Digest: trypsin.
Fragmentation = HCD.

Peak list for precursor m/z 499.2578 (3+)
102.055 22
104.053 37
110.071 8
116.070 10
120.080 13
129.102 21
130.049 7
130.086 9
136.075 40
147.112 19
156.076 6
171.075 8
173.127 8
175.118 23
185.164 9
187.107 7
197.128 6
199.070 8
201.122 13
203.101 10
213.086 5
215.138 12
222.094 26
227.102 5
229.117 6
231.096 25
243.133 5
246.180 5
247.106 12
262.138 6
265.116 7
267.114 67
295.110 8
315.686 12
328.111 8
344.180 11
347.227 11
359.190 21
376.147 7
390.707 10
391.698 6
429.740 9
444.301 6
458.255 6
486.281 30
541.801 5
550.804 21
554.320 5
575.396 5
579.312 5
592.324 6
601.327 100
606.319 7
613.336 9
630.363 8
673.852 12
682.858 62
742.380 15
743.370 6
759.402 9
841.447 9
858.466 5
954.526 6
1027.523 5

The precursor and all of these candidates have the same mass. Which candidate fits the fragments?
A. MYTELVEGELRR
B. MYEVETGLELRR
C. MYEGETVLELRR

Option A: MYTELVEGELRR. Number of matched b and y ions: 12 for A, 5 for B and 5 for C.

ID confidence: firm, 99%
Annotated peaks:
175.118  y1+
444.301  y3+
630.363  y5+
315.686  y5++
759.402  y6+
858.466  y7+
429.740  y7++
486.281  y8++
550.804  y9++
601.327  y10++
682.858  y11++
295.110  b2+
613.336  y5-NH3+
742.380  y6-NH3+
841.447  y7-NH3+
954.526  y8-NH3+
541.801  y9-H2O++
592.324  y10-H2O++
673.852  y11-H2O++
267.114  a2+
201.122  int. VE-CO
203.101  int. TE-CO
213.086  int. TE-H2O
215.138  int. EL-CO
229.117  int. VE
231.096  int. TE
243.133  int. EL
247.106  int. YT-H2O
265.116  int. YT
344.180  int. TEL
102.055  imm(E)
104.053  imm(M)
136.075  imm(Y)